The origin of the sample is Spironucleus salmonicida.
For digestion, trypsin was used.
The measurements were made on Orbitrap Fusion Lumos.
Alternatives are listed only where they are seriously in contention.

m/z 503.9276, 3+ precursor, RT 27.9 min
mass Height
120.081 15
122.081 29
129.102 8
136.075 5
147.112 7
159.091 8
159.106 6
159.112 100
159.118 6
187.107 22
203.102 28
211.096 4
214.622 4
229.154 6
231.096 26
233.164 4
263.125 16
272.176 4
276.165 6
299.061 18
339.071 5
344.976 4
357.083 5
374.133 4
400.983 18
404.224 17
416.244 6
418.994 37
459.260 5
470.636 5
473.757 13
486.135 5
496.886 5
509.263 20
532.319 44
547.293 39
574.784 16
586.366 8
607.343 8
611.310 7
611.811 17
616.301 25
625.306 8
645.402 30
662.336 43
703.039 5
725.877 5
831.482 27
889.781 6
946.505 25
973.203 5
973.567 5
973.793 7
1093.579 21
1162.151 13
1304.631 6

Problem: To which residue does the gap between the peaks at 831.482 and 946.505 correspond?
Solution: Observed difference: 115.023. Matching residue: aspartate (D). Residue mass: 115.027.

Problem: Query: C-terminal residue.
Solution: It is arginine (R).

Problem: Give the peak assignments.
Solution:
- 276.165: y(2)+
- 404.224: y(3)+
- 532.319: y(4)+
- 645.402: y(5)+
- 831.482: y(6)+
- 416.244: y(6)++
- 946.505: y(7)+
- 473.757: y(7)++
- 1093.579: y(8)+
- 547.293: y(8)++
- 611.811: y(9)++
- 662.336: y(10)++
- 187.107: b(2)+
- 159.112: a(2)+
- 203.102: internal TE-CO
- 231.096: internal TE
- 120.081: Imm-F
- 159.091: Imm-W

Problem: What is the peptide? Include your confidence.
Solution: SVTEFDWLKQTR (confidence 0.99)

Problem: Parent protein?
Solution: Outer-arm dynein gamma (SS50377_25678, A0A9P8RWI0), residues 1991 to 2002; the same sequence is also encoded elsewhere (other genes: 1).

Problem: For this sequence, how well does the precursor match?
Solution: We calculate m/z 503.9281, so the error is -0.9 ppm.

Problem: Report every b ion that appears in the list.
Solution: b2.

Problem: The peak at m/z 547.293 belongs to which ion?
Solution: m/z 547.293, ion y(8)++, the last 8 residues (FDWLKQTR), charge 2+.